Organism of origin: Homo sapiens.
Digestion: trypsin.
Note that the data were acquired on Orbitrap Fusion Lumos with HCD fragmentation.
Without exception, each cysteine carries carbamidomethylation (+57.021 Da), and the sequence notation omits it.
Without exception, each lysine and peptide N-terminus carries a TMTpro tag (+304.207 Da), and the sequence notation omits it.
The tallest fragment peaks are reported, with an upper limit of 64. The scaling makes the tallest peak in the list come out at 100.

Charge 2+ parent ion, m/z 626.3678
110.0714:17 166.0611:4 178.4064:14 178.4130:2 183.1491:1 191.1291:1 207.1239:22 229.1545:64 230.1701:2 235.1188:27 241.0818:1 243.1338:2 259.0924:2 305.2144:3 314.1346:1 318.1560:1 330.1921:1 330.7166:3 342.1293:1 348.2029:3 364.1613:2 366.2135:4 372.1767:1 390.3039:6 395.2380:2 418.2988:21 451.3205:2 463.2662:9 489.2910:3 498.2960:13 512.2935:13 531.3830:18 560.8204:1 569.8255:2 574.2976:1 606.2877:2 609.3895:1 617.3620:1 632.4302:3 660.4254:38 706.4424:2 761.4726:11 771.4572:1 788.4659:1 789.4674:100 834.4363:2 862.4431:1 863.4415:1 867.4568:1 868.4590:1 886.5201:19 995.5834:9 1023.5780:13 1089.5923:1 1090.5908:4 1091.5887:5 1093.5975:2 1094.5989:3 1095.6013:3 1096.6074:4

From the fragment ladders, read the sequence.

The precursor's neutral mass is 1250.721 Da, given m/z 626.3678 and charge 2+.

y ions: C-terminus first, starting mass water plus a proton (19.018):
y2 229.1545: +210.1367 = a gap consistent with L/I + P
y3 366.2135: +137.0590 = H
y4 463.2662: +97.0527 = P
y? 834.4363: +371.1701 = residues not identified by this step
MH+ minus the last y ion: 417.29 = L/I with the terminal +304.21

The b ions, taken from the N-terminus, build up from a proton (1.007):
b1 418.2988: +417.2915 = L/I with the terminal +304.21
b2 531.3830: +113.0842 = L/I
b3 660.4254: +129.0424 = E
b4 789.4674: +129.0420 = E
b5 886.5201: +97.0527 = P
b6 1023.5780: +137.0579 = H
What is left from the last b ion to MH+ less water: 210.14 = a gap consistent with L/I + P

Result: LLEEPH[gap 210.1367], incomplete where a mass is shown. Each L may be isoleucine.

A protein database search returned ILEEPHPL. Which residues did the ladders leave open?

PL weighs 210.137, for the gap of 210.1367.
Total: 1250.720 Da calculated, 1250.721 Da from the precursor.

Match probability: 0.99
Peak labels:
mz,ion
110.0714,imm H
207.1239,internal PH-CO
229.1545,y2
235.1188,internal PH
241.0818,internal EE-H2O
243.1338,internal LE
259.0924,internal EE
305.2144,whole tag
348.2029,y3-H2O
364.1613,internal EPH
366.2135,y3
372.1767,internal LEE
390.3039,a1
418.2988,b1
463.2662,y4
512.2935,b6 2+
531.3830,b2
560.8204,b7 2+
574.2976,y5-H2O
617.3620,precursor-H2O 2+
632.4302,a3
660.4254,b3
761.4726,a4
771.4572,b4-H2O
789.4674,b4
834.4363,y7
886.5201,b5
995.5834,a6
1023.5780,b6